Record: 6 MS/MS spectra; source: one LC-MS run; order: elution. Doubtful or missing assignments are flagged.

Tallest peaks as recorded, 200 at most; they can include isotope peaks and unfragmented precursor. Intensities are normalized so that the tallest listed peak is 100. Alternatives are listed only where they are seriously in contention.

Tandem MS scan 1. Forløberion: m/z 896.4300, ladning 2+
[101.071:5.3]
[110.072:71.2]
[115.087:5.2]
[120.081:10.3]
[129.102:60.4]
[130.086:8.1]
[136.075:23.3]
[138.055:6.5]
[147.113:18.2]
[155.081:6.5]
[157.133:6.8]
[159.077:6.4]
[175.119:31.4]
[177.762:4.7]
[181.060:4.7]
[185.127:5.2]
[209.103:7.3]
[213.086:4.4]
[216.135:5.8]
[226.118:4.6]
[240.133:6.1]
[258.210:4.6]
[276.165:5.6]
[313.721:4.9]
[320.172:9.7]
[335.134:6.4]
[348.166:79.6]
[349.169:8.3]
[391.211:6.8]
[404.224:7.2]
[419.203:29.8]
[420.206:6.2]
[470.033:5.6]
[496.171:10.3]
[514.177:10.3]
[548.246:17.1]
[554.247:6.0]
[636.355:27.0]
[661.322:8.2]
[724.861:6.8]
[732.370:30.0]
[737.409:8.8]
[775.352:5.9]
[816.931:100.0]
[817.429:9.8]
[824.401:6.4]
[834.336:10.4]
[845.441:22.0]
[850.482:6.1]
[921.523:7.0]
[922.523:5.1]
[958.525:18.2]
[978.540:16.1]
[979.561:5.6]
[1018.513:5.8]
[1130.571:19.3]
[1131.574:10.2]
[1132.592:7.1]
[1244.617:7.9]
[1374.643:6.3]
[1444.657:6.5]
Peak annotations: Q immonium = 101.071 | H immonium = 110.072 | IA-CO internal = 157.133 | y1 = 175.119 | IA internal = 185.127 | HA internal = 209.103 | y2 = 276.165 | a3 = 320.172 | b3 = 348.166 | b3 iso1 = 349.169 | y3 = 404.224 | b4 = 419.203 | b4 iso1 = 420.206 | b5 = 548.246 | y5 = 661.322 | y6 = 732.370 | b8 = 834.336 | y7 = 845.441 | y8 = 958.525 | y10 = 1130.571 | y10 iso1 = 1131.574 | y11 = 1244.617
Hits:
- [Gln->pyro-Glu]-QVHAENGDIIAQEQTR (prob. 90%)
Error: -5.2 ppm
Organism: Homo sapiens

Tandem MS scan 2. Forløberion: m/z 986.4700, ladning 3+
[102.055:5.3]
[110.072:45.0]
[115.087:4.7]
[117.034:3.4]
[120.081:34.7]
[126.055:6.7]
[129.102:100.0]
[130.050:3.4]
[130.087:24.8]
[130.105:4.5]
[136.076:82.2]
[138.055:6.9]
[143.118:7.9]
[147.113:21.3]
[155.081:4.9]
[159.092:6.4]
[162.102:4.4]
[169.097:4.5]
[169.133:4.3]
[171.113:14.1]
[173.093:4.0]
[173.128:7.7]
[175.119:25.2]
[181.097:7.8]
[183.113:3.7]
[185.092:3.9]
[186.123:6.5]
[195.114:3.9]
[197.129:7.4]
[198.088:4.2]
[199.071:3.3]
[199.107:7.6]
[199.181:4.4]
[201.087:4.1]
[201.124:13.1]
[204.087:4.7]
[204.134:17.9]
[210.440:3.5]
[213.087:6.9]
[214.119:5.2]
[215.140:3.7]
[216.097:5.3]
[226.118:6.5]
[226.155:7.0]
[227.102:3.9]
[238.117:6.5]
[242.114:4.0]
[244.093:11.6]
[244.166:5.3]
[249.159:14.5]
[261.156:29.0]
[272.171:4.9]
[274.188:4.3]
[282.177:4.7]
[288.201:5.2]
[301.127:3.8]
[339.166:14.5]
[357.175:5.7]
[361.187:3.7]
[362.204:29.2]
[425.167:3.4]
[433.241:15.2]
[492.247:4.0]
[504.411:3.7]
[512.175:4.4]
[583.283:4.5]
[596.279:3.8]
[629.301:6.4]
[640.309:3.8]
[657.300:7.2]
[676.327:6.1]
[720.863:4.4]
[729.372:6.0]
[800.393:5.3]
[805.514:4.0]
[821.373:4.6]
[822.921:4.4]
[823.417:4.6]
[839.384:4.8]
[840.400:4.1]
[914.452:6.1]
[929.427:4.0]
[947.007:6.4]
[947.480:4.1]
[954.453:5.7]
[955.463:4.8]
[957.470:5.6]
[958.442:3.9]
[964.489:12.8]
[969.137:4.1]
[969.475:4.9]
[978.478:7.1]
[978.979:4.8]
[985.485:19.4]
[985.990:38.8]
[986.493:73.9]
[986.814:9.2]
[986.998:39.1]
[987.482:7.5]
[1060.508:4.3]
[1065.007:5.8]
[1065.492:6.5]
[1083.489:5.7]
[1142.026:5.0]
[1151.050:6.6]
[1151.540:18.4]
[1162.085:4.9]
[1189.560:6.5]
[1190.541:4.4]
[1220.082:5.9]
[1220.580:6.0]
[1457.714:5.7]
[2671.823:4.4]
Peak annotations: E immonium = 102.055 | H immonium = 110.072 | y1-H2O = 129.102 | y1-NH3 = 130.087 | y1-H2O iso1 = 130.105 | Y immonium = 136.076 | y1 = 147.113 | a2 = 171.113 | y4-NH3++ = 173.093 | IS-CO internal = 173.128 | b2-H2O = 181.097 | IS-H2O internal = 183.113 | y2-H2O = 186.123 | TGG-H2O internal = 198.088 | b2 = 199.107 | EA internal = 201.087 | IS internal = 201.124 | y2 = 204.134 | TGG internal = 216.097 | b3-H2O = 238.117 | NE internal = 244.093 | y3 = 261.156 | YH internal = 301.127 | b4-H2O = 339.166 | b4 = 357.175 | y4 = 362.204 | y5 = 433.241 | a6 = 629.301 | b6 = 657.300 | y7 = 676.327 | y13-NH3++ = 720.863 | y13++ = 729.372 | y8-H2O = 821.373 | y8 = 839.384 | b18++ = 978.478 | b18++ iso1 = 978.979 | y21++ = 1151.050 | b21-H2O++ = 1189.560
Hits:
- PTGTYHGDSDLQLDRISVYYNEATGGK (prob. 90%)
Error: +1.4 ppm
Organism: Homo sapiens

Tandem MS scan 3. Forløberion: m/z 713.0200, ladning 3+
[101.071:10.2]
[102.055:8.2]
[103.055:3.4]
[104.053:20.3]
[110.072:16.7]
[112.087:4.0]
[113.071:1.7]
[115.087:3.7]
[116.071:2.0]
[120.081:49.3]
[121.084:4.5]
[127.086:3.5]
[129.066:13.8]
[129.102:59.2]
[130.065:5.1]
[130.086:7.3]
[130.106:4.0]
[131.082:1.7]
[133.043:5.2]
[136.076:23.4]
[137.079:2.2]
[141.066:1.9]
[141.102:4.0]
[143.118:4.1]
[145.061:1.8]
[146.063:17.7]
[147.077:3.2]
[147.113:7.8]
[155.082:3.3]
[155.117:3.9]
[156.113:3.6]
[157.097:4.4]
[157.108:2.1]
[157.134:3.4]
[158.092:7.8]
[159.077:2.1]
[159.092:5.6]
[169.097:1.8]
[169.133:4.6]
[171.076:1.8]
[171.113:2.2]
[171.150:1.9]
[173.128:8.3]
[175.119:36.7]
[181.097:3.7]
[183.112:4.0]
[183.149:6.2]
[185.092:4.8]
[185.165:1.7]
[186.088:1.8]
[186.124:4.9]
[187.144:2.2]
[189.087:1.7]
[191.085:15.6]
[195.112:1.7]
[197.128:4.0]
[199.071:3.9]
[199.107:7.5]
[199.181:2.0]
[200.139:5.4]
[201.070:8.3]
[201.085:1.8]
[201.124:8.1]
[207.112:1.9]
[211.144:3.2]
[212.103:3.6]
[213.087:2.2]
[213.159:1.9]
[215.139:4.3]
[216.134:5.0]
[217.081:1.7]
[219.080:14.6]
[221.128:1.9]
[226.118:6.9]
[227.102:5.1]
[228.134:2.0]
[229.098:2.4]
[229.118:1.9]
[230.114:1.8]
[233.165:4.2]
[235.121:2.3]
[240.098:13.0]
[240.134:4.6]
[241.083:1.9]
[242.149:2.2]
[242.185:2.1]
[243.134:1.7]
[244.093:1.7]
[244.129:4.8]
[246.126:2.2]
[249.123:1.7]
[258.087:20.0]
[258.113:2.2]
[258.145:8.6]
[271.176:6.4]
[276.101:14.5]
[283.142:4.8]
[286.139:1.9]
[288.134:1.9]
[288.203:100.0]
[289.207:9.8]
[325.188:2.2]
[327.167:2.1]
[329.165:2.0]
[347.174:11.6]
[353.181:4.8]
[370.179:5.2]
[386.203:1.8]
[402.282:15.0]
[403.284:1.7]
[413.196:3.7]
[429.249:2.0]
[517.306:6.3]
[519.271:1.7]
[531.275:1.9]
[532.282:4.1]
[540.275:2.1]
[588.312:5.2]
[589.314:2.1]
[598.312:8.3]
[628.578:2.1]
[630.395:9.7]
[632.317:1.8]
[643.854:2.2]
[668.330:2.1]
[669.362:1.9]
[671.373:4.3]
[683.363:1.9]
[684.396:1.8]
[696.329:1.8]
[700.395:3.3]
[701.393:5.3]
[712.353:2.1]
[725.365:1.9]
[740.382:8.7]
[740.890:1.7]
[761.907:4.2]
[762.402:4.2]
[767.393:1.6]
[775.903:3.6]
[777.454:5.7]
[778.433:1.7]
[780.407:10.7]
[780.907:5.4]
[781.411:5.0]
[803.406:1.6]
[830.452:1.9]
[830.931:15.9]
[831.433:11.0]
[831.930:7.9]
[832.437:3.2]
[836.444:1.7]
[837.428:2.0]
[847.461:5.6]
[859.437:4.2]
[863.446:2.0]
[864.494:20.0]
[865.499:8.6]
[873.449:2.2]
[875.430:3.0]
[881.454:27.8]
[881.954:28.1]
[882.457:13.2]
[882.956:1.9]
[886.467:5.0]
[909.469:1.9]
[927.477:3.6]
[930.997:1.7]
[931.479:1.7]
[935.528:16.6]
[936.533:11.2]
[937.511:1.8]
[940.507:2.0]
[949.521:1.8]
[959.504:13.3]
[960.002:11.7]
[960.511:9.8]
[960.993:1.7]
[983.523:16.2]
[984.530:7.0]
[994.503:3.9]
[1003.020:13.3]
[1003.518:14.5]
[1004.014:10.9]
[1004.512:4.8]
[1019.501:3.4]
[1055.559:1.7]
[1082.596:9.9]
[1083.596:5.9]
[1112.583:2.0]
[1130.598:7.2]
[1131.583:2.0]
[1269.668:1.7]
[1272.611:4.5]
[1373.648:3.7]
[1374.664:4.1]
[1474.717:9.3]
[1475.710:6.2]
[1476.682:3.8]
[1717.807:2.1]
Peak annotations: Q immonium = 101.071 | M immonium = 104.053 | R-NH3 immonium = 112.087 | F immonium = 120.081 | F immonium iso1 = 121.084 | PG-CO internal = 127.086 | GV-CO internal = 129.102 | GV-CO internal iso1 = 130.106 | C(cam) immonium = 133.043 | SG internal = 145.061 | PG internal = 155.082 | GV internal = 157.097 | y1-H2O = 157.108 | y1-NH3 = 158.092 | VT-CO internal = 173.128 | y1 = 175.119 | VT-H2O internal = 183.112 | GQ internal = 186.088 | a2 = 191.085 | LN-CO internal = 200.139 | b2-H2O = 201.070 | VT internal = 201.124 | b2 = 219.080 | SGV-H2O internal = 226.118 | LN internal = 228.134 | DL internal = 229.118 | GVT-H2O internal = 240.134 | QL internal = 242.149 | SGV internal = 244.129 | b3-H2O = 258.087 | GVT internal = 258.145 | y2-NH3 = 271.176 | b3 = 276.101 | PGQ internal = 283.142 | y2 = 288.203 | y2 iso1 = 289.207 | y3-NH3 = 386.203 | y5 = 588.312 | y5 iso1 = 589.314 | y11++ = 643.854 | y12++ = 700.395 | y6 = 701.393 | y13++ = 780.407 | y13++ iso1 = 780.907 | y13++ iso2 = 781.411 | y14++ = 830.931 | y14++ iso1 = 831.433 | y14++ iso2 = 831.930 | y14++ iso3 = 832.437 | y15++ = 881.454 | y15++ iso1 = 881.954 | y15++ iso2 = 882.457 | y15++ iso3 = 882.956 | y8 = 886.467 | y16++ = 930.997 | y17++ = 959.504 | y17++ iso1 = 960.002 | y17++ iso2 = 960.511 | y9 = 983.523 | y9 iso1 = 984.530 | y18-NH3++ = 994.503 | y18++ = 1003.020 | y18++ iso1 = 1003.518 | y18++ iso2 = 1004.014 | y18++ iso3 = 1004.512 | y10-H2O = 1112.583 | y10 = 1130.598 | y11-NH3 = 1269.668
Hits:
- MSGVTTC[Carbamidomethyl]LRFPGQLNADLR picked at isotope +1 (prob. 90%)

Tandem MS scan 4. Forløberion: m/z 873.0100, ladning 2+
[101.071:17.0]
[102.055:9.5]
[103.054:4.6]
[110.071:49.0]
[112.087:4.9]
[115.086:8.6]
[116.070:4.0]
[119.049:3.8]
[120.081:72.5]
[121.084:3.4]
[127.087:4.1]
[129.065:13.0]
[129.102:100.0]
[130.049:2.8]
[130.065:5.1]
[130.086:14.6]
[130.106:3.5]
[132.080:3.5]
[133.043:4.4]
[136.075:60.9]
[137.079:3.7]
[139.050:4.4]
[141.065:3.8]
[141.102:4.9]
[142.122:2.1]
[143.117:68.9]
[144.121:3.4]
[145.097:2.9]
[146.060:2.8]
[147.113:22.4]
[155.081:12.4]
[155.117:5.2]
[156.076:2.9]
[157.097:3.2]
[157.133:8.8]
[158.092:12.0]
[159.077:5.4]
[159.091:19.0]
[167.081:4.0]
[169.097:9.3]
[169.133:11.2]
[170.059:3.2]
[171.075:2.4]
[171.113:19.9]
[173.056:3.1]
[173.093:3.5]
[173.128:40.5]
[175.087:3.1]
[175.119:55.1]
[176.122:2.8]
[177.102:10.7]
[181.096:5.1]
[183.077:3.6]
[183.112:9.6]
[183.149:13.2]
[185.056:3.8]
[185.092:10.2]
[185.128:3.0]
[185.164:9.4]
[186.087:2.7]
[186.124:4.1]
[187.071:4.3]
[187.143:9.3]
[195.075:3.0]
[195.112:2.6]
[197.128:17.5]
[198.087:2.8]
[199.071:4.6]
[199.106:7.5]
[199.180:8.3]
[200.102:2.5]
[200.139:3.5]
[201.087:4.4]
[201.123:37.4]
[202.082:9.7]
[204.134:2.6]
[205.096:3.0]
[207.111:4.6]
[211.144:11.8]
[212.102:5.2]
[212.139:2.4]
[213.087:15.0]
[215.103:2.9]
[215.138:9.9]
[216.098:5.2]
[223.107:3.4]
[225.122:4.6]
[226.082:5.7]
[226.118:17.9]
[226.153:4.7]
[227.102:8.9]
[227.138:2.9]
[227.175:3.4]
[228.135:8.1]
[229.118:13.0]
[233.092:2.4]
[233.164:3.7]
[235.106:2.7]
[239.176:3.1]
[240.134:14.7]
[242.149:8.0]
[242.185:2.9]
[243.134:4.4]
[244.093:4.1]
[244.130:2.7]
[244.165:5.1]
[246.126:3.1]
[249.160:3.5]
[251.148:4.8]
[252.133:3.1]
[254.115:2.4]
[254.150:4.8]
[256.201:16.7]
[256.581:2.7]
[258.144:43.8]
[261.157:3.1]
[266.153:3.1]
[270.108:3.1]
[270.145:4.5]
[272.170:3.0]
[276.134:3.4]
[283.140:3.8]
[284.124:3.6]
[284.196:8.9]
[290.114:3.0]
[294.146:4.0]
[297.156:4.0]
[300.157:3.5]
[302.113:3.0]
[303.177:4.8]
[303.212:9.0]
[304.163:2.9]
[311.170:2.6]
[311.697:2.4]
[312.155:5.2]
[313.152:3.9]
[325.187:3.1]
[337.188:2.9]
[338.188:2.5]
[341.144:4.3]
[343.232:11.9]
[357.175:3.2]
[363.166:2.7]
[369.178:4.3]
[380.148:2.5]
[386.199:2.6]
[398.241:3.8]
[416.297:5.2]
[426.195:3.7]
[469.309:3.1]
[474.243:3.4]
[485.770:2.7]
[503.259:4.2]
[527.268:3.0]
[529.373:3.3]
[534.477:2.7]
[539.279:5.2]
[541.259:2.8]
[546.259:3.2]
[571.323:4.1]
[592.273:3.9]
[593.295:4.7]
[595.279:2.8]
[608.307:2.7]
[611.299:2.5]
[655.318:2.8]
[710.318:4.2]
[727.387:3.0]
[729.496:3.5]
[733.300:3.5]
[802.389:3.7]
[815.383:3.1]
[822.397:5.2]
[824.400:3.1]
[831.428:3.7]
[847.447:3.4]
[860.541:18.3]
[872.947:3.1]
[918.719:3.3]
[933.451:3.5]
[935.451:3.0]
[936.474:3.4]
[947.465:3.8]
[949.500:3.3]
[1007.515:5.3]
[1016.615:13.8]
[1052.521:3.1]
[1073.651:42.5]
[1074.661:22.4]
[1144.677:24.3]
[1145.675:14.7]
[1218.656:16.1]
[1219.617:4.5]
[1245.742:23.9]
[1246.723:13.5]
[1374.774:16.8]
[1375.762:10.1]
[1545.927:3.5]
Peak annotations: E immonium = 102.055 | R-NH3 immonium = 112.087 | y1-NH3 = 158.092 | a2 = 173.128 | y1 = 175.119 | y1 iso1 = 176.122 | b2-H2O = 183.112 | AGG internal = 186.087 | b2 = 201.123 | b3-H2O = 240.134 | b3 = 258.144 | LGI internal = 284.196 | GIE internal = 300.157 | y2 = 303.212 | y3 = 416.297 | y4 = 529.373 | y6 = 729.496 | y7 = 860.541 | y9 = 1016.615 | y10 = 1073.651 | y10 iso1 = 1074.661 | y11 = 1144.677 | y11 iso1 = 1145.675 | y12 = 1245.742 | y13 = 1374.774
Hits:
- SLGIETAGGVMTVLIKR (prob. 90%)
Error: +7.9 ppm
Organism: Homo sapiens

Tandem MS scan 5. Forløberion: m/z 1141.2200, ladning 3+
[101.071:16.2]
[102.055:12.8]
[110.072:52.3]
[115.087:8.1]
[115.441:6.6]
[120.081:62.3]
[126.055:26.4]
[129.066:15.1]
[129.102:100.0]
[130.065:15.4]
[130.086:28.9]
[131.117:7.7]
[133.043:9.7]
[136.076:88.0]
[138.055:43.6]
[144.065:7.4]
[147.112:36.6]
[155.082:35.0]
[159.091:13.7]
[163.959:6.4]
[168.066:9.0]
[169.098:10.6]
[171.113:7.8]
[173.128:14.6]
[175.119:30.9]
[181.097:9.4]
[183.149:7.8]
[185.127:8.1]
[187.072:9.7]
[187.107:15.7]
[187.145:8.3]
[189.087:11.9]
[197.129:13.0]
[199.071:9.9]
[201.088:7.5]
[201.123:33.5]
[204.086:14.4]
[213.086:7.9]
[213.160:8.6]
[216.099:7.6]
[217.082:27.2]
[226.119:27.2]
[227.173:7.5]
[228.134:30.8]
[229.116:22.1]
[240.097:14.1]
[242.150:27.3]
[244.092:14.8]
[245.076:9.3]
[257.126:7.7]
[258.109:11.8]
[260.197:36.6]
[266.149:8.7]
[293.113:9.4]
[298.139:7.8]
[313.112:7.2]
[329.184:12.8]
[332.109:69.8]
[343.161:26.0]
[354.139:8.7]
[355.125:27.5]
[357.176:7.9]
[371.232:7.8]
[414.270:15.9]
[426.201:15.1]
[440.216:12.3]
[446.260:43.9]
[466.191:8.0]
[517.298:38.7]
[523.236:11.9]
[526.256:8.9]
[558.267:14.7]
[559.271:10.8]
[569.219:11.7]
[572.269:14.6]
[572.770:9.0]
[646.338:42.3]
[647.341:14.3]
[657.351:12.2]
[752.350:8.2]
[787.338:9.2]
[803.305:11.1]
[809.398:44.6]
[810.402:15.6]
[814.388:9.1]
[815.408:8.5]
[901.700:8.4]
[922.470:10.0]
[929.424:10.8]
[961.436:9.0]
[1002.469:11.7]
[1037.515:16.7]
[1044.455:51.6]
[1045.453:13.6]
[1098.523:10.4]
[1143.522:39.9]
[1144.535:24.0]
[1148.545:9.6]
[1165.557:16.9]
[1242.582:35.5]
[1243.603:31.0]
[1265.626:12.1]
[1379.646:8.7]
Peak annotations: Q immonium = 101.071 | E immonium = 102.055 | y1-H2O = 129.102 | y1-NH3 = 130.086 | Y immonium = 136.076 | y1 = 147.112 | EAG-H2O internal = 240.097 | b2 = 242.150 | EAG internal = 258.109 | y2 = 260.197 | SED internal = 332.109 | QDV internal = 343.161 | QDL internal = 357.176 | y3-H2O = 371.232 | y4 = 446.260 | y5 = 517.298 | b10++ = 572.269 | b10++ iso1 = 572.770 | y6 = 646.338 | y6 iso1 = 647.341 | b14++ = 787.338 | y7 = 809.398 | y7 iso1 = 810.402 | b7 = 814.388 | y8 = 922.470 | b8 = 929.424 | y9 = 1037.515 | b9 = 1044.455 | b9 iso1 = 1045.453 | b10 = 1143.522 | b10 iso1 = 1144.535 | y10-NH3 = 1148.545 | y10 = 1165.557 | b11 = 1242.582 | y12 = 1379.646
Hits:
- LQGTREEDDVVSEDLVQQDVQDLYEAGELK picked at isotope +1 (prob. 90%)
Organism: Homo sapiens

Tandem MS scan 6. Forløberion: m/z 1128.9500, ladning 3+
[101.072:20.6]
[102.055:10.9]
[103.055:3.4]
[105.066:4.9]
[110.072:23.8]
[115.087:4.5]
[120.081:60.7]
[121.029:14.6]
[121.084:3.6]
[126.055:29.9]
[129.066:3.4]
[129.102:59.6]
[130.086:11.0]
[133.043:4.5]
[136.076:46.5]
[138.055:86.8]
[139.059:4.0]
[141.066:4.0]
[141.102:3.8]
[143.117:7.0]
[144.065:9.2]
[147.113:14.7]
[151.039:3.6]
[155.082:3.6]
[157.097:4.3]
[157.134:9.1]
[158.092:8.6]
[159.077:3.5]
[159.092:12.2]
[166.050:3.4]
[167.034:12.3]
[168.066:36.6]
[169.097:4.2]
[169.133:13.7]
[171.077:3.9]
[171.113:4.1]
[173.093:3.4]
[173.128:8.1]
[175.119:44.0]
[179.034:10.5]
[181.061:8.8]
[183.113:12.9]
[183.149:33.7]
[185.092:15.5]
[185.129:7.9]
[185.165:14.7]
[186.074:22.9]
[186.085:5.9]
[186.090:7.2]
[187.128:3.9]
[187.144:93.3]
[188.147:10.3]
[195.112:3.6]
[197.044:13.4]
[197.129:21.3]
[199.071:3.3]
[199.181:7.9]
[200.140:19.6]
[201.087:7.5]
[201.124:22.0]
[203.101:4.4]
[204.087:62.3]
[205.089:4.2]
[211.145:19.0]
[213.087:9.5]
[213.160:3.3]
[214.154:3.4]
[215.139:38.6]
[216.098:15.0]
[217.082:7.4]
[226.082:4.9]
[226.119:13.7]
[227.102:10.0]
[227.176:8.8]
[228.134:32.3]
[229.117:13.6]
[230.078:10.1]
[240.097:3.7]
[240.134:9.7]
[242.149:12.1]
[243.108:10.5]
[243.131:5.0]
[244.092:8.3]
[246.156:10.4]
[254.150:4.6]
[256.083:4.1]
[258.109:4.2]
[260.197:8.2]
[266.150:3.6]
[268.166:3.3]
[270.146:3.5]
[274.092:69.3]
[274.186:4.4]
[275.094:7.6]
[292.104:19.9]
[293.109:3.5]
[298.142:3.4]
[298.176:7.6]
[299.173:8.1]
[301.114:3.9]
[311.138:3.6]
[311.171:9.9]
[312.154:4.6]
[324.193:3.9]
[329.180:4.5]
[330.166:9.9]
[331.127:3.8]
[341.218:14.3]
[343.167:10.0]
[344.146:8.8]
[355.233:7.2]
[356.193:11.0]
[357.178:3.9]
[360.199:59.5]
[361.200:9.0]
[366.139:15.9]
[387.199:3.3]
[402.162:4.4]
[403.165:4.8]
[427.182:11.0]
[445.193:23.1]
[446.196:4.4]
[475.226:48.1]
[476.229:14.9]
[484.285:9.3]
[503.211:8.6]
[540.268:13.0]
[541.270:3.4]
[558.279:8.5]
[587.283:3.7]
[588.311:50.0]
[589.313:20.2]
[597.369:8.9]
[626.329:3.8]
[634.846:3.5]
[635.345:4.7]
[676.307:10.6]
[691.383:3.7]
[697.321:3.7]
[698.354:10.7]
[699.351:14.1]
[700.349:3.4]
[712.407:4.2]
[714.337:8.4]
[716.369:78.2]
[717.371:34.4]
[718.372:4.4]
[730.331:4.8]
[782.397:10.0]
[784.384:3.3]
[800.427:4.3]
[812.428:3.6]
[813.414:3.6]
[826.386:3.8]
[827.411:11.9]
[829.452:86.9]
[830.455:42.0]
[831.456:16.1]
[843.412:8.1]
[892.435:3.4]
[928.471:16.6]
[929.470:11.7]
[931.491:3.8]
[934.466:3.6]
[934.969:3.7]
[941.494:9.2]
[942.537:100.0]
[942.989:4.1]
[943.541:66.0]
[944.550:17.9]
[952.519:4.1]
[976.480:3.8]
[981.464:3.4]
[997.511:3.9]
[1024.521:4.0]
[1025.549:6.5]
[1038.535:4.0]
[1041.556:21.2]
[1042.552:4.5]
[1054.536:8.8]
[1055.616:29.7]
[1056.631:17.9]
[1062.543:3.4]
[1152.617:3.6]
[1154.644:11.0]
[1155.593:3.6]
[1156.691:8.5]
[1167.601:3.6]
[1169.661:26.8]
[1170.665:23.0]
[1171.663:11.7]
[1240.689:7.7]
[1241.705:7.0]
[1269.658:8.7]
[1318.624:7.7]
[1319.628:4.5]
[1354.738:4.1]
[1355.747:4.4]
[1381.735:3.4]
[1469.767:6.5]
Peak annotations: Q immonium = 101.072 | E immonium = 102.055 | Y immonium = 136.076 | K(ac) immonium = 143.117 | y1-NH3 = 158.092 | y1 = 175.119 | y2 = 246.156 | ANI internal = 299.173 | DNA internal = 301.114 | NIL internal = 341.218 | LLQ internal = 355.233 | LQN internal = 356.193 | QID internal = 357.178 | y3 = 360.199 | y3 iso1 = 361.200 | y4 = 475.226 | y4 iso1 = 476.229 | y5 = 588.311 | y5 iso1 = 589.313 | y6-H2O = 698.354 | y6 = 716.369 | y6 iso1 = 717.371 | y6 iso2 = 718.372 | y7-NH3 = 812.428 | y7 = 829.452 | y7 iso1 = 830.455 | y7 iso2 = 831.456 | y8 = 942.537 | y8 iso1 = 943.541 | y8 iso2 = 944.550 | y9 = 1055.616 | y10 = 1169.661 | y10 iso1 = 1170.665 | y10 iso2 = 1171.663 | y11 = 1240.689 | y12 = 1354.738 | y12 iso1 = 1355.747 | y13 = 1469.767
Hits:
- YRTIEELQNK[Acetyl]ILTATVDNANILLQIDNAR (prob. 50%)
- [Acetyl]-YRTIEELQNKILTATVDNANILLQIDNAR (prob. 40%)
Positional isomers that this scan does not fully resolve.
Organism: Homo sapiens

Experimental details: The sample is from Homo sapiens. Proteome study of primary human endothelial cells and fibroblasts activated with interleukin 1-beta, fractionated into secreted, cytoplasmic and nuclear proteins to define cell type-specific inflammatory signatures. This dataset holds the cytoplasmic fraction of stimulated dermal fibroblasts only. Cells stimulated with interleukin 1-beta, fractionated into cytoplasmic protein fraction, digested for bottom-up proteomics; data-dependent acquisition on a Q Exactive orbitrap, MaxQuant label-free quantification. The sample: material: primary fibroblasts; treatment: interleukin 1-beta; extract: cytoplasmic fraction; method: Q Exactive, data-dependent, label-free. The spectra were recorded with HCD fragmentation.